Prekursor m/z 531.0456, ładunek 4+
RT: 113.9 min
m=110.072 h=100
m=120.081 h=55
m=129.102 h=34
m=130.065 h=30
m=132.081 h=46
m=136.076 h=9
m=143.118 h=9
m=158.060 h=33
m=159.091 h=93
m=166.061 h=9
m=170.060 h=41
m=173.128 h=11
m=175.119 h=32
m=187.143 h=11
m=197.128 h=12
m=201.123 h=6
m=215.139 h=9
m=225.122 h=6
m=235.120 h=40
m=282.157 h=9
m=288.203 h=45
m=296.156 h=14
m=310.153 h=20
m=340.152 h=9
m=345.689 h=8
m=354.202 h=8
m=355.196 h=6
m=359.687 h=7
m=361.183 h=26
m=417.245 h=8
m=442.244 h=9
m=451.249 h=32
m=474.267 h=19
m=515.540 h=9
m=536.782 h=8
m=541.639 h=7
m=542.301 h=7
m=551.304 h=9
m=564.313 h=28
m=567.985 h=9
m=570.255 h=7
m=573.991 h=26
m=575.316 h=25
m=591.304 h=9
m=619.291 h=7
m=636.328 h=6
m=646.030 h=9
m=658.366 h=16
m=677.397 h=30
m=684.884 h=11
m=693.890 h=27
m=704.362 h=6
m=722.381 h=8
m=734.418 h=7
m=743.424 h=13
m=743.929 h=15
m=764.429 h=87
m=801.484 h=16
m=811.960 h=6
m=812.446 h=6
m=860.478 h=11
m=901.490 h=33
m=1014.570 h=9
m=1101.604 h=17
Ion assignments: 175.119 [y1] | 288.203 [y2] | 417.245 [y3] | 564.313 [y4] | 677.397 [y5] | 764.429 [y6] | 901.490 [y7] | 451.249 [y7++] | 1014.570 [y8] | 1101.604 [y9] | 551.304 [y9++] | 658.366 [y11++] | 693.890 [y12++] | 743.424 [y13++] | 811.960 [y14++] | 541.639 [y14+++] | 860.478 [y15++] | 573.991 [y15+++] | 636.328 [b5] | 442.244 [y7-H2O++] | 542.301 [y9-H2O++] | 684.884 [y12-H2O++] | 734.418 [y13-H2O++] | 619.291 [b5-NH3] | 310.153 [b5-NH3++] | 359.687 [b6-NH3++] | 173.128 [internal LS-CO] | 187.143 [internal TL-CO] | 197.128 [internal TL-H2O] | 201.123 [internal LS] | 215.139 [internal TL] | 235.120 [internal PH] | 110.072 [immonium H] | 120.081 [immonium F] | 159.091 [immonium W] | 743.929 [y13++ isotope]
Peptide: WSKPHVATLSLHSLFELR (prob. 0.99)
Modifications: none; Chemical formula: C99H153N27O25; Calculated mass: 2120.1531 Da; Precursor mass error: +0.1 ppm; Matched intensity: 67%; From protein: Electrogenic sodium bicarbonate cotransporter 1 (Slc4a4, O88343); Protein positions: 145-162; Organism: Mus musculus

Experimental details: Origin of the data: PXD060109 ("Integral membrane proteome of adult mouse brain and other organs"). Species: Mus musculus. Sample conditions: genotype: wild type; material: intestine; extract: integral membrane fraction (carbonate-extracted); time: adult. The proteins were cleaved with trypsin.